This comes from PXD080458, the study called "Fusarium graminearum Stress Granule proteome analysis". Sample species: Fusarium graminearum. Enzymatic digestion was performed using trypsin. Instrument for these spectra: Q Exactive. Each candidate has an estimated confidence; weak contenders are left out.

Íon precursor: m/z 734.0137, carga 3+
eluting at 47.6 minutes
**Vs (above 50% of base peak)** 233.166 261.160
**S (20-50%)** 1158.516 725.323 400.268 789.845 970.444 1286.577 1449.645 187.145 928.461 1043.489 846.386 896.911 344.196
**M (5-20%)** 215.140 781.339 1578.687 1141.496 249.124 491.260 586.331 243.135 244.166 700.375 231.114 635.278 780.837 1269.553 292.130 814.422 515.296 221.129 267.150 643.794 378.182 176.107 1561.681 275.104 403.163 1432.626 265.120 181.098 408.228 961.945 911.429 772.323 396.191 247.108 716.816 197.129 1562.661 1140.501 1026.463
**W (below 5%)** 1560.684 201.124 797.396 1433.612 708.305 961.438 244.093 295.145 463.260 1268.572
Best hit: LFFTIEYQDDNNNADRPK
Confidence in the match: firm
Elemental formula: C97H142N26O33
Precursor mass error: -1.8 ppm
Bond coverage: 15 of 17
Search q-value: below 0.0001
Measured neutral mass: 2199.019 Da
Order not fixed by the main ion series: L1-F2, P17-K18
Assignments: 187.145 [internal TI-CO] | 197.129 [internal TI-H2O] | 215.140 [internal TI] | 221.129 [internal FT-CO] | 231.114 [internal FT-H2O] | 233.166 [a2] | 243.135 [internal IE] | 244.093 [internal QD] | 244.166 [y2] | 249.124 [internal FT] | 261.160 [b2] | 267.150 [internal FF-CO] | 292.130 [internal YQ] | 295.145 [internal FF] | 378.182 [internal FFT-H2O] | 396.191 [internal FFT] | 400.268 [y3] | 408.228 [b3] | 515.296 [y4] | 586.331 [y5] | 635.278 [y11-NH3^2+] | 643.794 [y11^2+] | 700.375 [y6] | 716.816 [y12-NH3^2+] | 725.323 [y12^2+] | 780.837 [y13-H2O^2+] | 781.339 [y13-NH3^2+] | 789.845 [y13^2+] | 797.396 [y7-NH3] | 814.422 [y7] | 846.386 [y14^2+] | 896.911 [y15^2+] | 911.429 [y8-NH3] | 928.461 [y8] | 961.438 [y16-H2O^2+] | 961.945 [y16-H2O^2+ isotope] | 970.444 [y16^2+] | 1026.463 [y9-NH3] | 1043.489 [y9] | 1140.501 [y10-H2O] | 1141.496 [y10-NH3] | 1158.516 [y10] | 1268.572 [y11-H2O] | 1269.553 [y11-NH3] | 1286.577 [y11] | 1449.645 [y12] | 1560.684 [y13-H2O] | 1561.681 [y13-H2O isotope] | 1578.687 [y13]